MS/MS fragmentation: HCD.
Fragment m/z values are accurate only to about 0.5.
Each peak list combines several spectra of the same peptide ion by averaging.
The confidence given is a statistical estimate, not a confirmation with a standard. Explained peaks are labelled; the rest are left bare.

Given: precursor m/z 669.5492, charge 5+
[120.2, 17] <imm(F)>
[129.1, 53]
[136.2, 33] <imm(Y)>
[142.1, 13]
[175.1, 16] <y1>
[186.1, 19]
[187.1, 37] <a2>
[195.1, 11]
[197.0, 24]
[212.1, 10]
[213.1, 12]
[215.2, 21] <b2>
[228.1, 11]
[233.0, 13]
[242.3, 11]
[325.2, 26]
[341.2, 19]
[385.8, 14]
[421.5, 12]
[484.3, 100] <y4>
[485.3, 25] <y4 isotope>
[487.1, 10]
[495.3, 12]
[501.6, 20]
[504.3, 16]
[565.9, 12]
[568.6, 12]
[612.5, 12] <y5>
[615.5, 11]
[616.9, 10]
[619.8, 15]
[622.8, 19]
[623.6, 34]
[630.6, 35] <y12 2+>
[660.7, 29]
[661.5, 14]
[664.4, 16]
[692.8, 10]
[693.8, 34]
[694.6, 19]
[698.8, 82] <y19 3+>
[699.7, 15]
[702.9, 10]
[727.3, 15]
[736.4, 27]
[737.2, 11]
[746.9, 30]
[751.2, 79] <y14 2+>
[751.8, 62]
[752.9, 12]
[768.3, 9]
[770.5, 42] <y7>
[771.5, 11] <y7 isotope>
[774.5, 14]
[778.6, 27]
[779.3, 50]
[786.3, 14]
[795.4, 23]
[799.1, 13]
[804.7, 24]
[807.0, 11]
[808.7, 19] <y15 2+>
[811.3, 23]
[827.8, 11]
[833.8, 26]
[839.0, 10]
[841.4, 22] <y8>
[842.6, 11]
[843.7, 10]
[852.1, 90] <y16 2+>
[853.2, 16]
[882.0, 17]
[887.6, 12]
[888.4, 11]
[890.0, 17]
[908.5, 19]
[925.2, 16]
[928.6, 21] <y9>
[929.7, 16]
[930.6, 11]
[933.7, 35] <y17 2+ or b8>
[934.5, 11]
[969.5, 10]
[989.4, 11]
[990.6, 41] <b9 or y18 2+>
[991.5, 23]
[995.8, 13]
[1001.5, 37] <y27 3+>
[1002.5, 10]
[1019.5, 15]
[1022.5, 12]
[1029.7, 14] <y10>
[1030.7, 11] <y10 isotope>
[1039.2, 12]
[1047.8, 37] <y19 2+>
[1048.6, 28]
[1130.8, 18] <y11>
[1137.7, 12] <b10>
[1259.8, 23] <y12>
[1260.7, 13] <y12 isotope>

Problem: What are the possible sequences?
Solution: ITQPDKYSGFLNNYSDLKETTSATGKPVLR
Match confidence: confident

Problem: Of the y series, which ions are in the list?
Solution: y1, y4, y5, y7, y8, y9, y10, y11, y12, y14, y15, y16, y19 and y27.

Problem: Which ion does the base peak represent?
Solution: m/z 484.3 represents y4, namely the last 4 residues (PVLR), charge 1+.

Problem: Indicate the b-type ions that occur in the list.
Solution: b2 and b10.

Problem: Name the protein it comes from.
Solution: Uncharacterized lipoprotein YdcL (ydcL, P64451), residues 25 to 54.